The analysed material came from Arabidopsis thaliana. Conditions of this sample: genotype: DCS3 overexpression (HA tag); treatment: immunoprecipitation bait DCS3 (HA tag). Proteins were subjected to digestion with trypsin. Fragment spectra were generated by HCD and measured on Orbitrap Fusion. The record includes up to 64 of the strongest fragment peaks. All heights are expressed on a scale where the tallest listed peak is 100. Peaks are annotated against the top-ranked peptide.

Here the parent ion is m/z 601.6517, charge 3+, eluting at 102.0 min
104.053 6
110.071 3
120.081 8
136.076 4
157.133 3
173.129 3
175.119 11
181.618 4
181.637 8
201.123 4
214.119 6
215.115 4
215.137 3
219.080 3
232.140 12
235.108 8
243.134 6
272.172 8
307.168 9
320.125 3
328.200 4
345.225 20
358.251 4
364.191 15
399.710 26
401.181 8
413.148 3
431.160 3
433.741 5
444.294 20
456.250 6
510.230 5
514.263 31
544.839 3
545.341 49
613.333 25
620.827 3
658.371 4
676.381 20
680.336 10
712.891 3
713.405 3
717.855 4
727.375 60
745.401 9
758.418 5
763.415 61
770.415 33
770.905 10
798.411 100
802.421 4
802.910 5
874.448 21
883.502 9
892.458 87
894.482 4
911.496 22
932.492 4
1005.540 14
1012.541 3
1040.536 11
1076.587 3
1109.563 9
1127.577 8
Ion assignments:
b7 798.411
y8 892.458
y7 763.415
b6 727.375
y5 545.341
a7 770.415
b4 514.263
b7++ 399.710
b5 613.333
b8 911.496
y8-H2O 874.448
y6 676.381
y3 345.225
y4 444.294
b6++ 364.191
y9 1005.540
y2 232.140
y1 175.119
b9 1040.536
b12++ 680.336
b5++ 307.168
b10-H2O 1109.563
y7-H2O 745.401
a8 883.502
b10 1127.577
b3 401.181
VN internal 214.119
imm M 104.053
EI internal 243.134
b8++ 456.250
y2-NH3 215.115
y3-NH3 328.200
y6-H2O 658.371
TV internal 201.123
y10 1076.587
SM internal 219.080
TV-CO internal 173.129
EI-CO internal 215.137
SMT internal 320.125
a9 1012.541
Candidate sequences:
1. RDEIVNAIESMTVIGR | 99%
PTMs: none
Monoisotopic mass: 1801.9356 Da
Precursor mass error: -1.3 ppm
Cleavages seen: 13 of 15
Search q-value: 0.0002
Order not shown by the fragments: R1-E3